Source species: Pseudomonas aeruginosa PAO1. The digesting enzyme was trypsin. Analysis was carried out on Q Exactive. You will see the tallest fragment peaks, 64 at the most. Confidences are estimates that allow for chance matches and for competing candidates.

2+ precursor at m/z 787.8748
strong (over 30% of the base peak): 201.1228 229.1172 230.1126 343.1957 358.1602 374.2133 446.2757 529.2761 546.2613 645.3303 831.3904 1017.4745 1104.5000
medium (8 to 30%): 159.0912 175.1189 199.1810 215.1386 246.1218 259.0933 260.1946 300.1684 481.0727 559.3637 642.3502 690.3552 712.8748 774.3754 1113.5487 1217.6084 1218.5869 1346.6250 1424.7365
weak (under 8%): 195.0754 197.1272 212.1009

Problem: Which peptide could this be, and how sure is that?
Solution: VEELSWGEVGDQAR (confidence 99%)

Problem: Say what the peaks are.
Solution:
| m/z | ion |
|---|---|
| 159.0912 | imm(W) |
| 175.1189 | y1 |
| 201.1228 | a2 |
| 229.1172 | b2 |
| 259.0933 | EE internal |
| 358.1602 | b3 |
| 374.2133 | y3 |
| 546.2613 | y5 |
| 645.3303 | y6 |
| 774.3754 | y7 |
| 831.3904 | y8 |
| 1017.4745 | y9 |
| 1104.5000 | y10 |
| 1346.6250 | y12 |

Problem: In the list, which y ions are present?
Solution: y1, y3, y5, y6, y7, y8, y9, y10 and y12.